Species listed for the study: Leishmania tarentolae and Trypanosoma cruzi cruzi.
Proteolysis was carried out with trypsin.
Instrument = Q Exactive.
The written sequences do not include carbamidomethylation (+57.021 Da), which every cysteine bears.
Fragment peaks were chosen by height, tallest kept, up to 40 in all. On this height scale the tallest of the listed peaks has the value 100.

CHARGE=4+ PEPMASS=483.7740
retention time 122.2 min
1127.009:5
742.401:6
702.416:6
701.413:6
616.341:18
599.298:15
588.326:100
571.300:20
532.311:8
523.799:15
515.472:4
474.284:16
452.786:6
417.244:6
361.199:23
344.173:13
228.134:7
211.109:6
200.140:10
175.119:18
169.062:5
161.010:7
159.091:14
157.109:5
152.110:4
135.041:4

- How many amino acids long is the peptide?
  Number of residues: 15.

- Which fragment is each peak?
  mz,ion
157.109,y1-H2O
159.091,Imm-W
175.119,y1
200.140,IN-CO internal
228.134,IN internal
344.173,y2-NH3
361.199,y2
417.244,b6++
474.284,y3
523.799,b8++
571.300,y4-NH3
588.326,y4
616.341,b10++
701.413,y5

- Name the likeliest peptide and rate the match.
  RFYRPLVNQGINLWR - 0.99

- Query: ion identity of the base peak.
  At m/z 588.326: y4, corresponding to the last 4 residues (NLWR), charge 1+.

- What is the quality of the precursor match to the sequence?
  The calculated m/z comes out at 483.7733, for an error of +1.4 ppm.